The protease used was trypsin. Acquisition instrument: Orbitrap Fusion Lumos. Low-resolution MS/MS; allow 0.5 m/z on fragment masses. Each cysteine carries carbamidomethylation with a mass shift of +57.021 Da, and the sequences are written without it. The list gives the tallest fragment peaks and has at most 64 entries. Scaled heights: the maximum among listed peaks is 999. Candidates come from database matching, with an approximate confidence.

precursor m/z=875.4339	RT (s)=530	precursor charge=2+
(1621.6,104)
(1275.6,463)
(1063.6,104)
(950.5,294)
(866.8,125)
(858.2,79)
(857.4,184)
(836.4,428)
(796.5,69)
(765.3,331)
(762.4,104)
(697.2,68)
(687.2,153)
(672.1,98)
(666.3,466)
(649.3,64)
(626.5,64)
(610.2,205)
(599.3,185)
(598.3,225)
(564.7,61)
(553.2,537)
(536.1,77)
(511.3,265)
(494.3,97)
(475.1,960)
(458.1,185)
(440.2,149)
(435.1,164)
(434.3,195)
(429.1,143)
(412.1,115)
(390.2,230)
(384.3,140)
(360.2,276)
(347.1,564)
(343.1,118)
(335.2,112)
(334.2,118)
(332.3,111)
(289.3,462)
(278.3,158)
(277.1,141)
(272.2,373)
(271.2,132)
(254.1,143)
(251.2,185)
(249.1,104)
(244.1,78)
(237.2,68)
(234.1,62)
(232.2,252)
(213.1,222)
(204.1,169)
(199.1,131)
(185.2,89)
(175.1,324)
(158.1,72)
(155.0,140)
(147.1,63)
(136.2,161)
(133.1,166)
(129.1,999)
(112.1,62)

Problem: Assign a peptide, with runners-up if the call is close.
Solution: KCADPDLNAVLYTNR [very strong, 99%]

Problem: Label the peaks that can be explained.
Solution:
175.1 → y1
289.3 → y2
390.2 → y3
553.2 → y4
666.3 → y5
765.3 → y6
836.4 → y7
950.5 → y8
1063.6 → y9
1275.6 → y11
1621.6 → y14
360.2 → b3
475.1 → b4
687.2 → b6
158.1 → y1-NH3
536.1 → y4-NH3
649.3 → y5-NH3
343.1 → b3-NH3
458.1 → b4-NH3
332.3 → a3
271.2 → y2-H2O or b2-H2O
272.2 → b2-NH3 or y2-NH3